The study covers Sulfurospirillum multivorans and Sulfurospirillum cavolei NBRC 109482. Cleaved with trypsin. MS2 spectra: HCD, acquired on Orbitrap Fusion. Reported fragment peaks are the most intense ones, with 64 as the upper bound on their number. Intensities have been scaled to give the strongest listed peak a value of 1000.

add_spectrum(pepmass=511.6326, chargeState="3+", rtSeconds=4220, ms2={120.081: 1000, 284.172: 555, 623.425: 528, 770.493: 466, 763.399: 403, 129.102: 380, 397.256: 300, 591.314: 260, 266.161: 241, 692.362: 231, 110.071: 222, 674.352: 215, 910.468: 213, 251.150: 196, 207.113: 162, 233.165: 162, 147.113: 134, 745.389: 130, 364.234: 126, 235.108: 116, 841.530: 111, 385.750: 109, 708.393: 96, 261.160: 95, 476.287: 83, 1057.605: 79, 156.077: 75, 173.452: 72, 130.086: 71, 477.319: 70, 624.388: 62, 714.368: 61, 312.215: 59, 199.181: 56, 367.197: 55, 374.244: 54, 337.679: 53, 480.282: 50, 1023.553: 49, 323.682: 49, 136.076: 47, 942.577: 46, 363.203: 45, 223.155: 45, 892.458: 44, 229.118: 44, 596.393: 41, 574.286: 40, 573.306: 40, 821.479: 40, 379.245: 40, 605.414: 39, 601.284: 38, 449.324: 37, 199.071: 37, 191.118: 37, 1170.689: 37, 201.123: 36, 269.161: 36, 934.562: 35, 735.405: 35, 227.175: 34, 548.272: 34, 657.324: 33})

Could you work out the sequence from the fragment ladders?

Precursor at m/z 511.6326 and 3+, hence neutral mass 1531.876 Da.

For the y series, read from the C-terminus and start from water plus a proton (19.018):
y1 147.113: +128.095 = K
y2 284.172: +137.059 = H
y3 397.256: +113.084 = L/I
y5 623.425: +226.169 = a mass that would fit L/I + L/I
y6 770.493: +147.068 = F
y7 841.530: +71.037 = A
y8 942.577: +101.047 = T
y9 1057.605: +115.028 = D
y10 1170.689: +113.084 = L/I
Step from the final y ion to the whole peptide (MH+): 362.19 = a gap, not read here

Here is the b series, read from the N-terminus and starting from a proton (1.007):
b(n) 363.203: +362.196 = a gap, not read here
b(n) 476.287: +113.084 = L/I
b(n) 591.314: +115.027 = D
b(n) 692.362: +101.048 = T
b(n) 763.399: +71.037 = A
b(n) 910.468: +147.069 = F
b(n) 1023.553: +113.085 = L/I

Given the precursor mass, the b ion at 1023.553 and the y ion at 397.256 break bonds that are 113.08 apart: L/I

Sequence with mass gaps: {362.196}LDTAFLLLHK. Mass does not tell L from I, so L stands for either.

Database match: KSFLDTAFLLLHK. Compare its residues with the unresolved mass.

The gap of 362.196 is KSF, calculated 362.195.
The whole peptide comes to 1531.876 Da, against 1531.876 measured.

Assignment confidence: 99%
Matched peaks: 120.08 -> Imm-F | 284.17 -> y(2) | 623.43 -> y(5) | 770.49 -> y(6) | 763.40 -> b(7) | 129.10 -> y(1)-H2O | 397.26 -> y(3) | 591.31 -> b(5) | 266.16 -> y(2)-H2O | 692.36 -> b(6) | 110.07 -> Imm-H | 674.35 -> b(6)-H2O | 910.47 -> b(8) | 251.15 -> int(LH) | 207.11 -> int(SF-CO) | 233.17 -> int(FL-CO) | 147.11 -> y(1) | 745.39 -> b(7)-H2O | 364.23 -> int(LLH) | 235.11 -> int(SF) | 841.53 -> y(7) | 385.75 -> y(6)^2 | 261.16 -> int(FL) | 476.29 -> b(4) | 1057.61 -> y(9) | 130.09 -> y(1)-NH3 | 477.32 -> int(LLLH) | 312.22 -> y(5)^2 | 199.18 -> int(LL-CO) | 374.24 -> int(FLL) | 337.68 -> b(6)-H2O^2 | 1023.55 -> b(9) | 942.58 -> y(8) | 363.20 -> b(3) | 223.16 -> int(LH-CO) | 892.46 -> b(8)-H2O | 229.12 -> int(LD) | 574.29 -> b(5)-NH3 | 573.31 -> b(5)-H2O | 379.25 -> y(3)-H2O | 1170.69 -> y(10) | 201.12 -> int(LD-CO) | 735.41 -> a(7) | 227.18 -> int(LL)